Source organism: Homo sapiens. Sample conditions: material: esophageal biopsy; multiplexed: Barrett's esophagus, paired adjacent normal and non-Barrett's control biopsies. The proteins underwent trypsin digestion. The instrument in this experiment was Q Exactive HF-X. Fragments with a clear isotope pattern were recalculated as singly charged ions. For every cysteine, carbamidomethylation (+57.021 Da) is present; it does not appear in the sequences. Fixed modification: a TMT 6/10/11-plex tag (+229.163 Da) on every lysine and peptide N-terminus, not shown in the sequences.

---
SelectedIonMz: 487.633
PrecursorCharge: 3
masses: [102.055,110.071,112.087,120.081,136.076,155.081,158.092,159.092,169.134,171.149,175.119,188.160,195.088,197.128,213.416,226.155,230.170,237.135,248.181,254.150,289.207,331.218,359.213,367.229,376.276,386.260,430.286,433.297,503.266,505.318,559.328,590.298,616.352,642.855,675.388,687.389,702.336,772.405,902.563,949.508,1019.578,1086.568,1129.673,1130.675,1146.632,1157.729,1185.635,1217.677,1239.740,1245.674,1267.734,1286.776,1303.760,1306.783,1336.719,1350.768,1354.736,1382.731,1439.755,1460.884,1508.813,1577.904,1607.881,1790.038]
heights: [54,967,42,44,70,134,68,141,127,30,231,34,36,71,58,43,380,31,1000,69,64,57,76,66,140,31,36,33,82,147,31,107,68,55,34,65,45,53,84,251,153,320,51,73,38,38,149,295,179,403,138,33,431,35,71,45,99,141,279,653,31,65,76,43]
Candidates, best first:
1. TVEGALKER 90%
Monoisotopic mass: 1459.8764 Da | Backbone bonds with an ion: 7 of 8 | From protein: MICOS complex subunit MIC60 (IMMT, Q16891) | Species: Homo sapiens | Observed mass: 1459.877 Da | Order not shown by the fragments: L6-K7
Fragment annotation: 102.055 immonium E, 112.087 immonium R-NH3, 158.092 y1-NH3, 175.119 y1, 230.170 tag ion, 331.218 b1, 430.286 b2, 559.328 b3, 616.352 b4, 687.389 b5, 902.563 y6, 1130.675 y8, 1157.729 b7, 1286.776 b8, 1460.884 p